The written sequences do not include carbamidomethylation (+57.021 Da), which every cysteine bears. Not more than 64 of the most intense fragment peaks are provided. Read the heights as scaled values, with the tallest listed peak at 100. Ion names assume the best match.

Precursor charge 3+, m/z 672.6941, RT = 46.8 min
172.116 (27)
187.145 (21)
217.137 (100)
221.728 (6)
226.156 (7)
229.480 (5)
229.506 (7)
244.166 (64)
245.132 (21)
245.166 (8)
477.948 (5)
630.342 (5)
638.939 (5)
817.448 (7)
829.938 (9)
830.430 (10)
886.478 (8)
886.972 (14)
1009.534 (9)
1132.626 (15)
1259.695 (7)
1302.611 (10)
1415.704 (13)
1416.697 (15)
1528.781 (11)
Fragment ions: 244.166 (y2 +PK); 1009.534 (y8); 1259.695 (y10 +LH); 630.342 (y10^2); 829.938 (y15^2); 886.478 (y16^2 +L); 245.132 (b2 +MI); 830.430 (b15^2); 886.972 (b16^2 +L); 226.156 (y2-18); 217.137 (a2)
Assignment: MILGGDAVLHYFDNLLPK 0.90
Share of listed intensity explained: 62%; Bond coverage: 6 of 17; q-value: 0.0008; Order not fixed by the main ion series: M1-I2, G4-V8, L9-H10, Y11-L15, P17-K18

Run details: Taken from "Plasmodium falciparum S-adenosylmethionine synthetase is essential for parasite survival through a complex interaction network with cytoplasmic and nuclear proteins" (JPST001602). Sample conditions: organism: Plasmodium falciparum; strain: NF54; extract: streptavidin pull-down of biotinylated proteins; method: nanoLC-MS/MS Orbitrap Exploris 480 DDA positive mode. Enzyme: trypsin. Acquired with HCD fragmentation.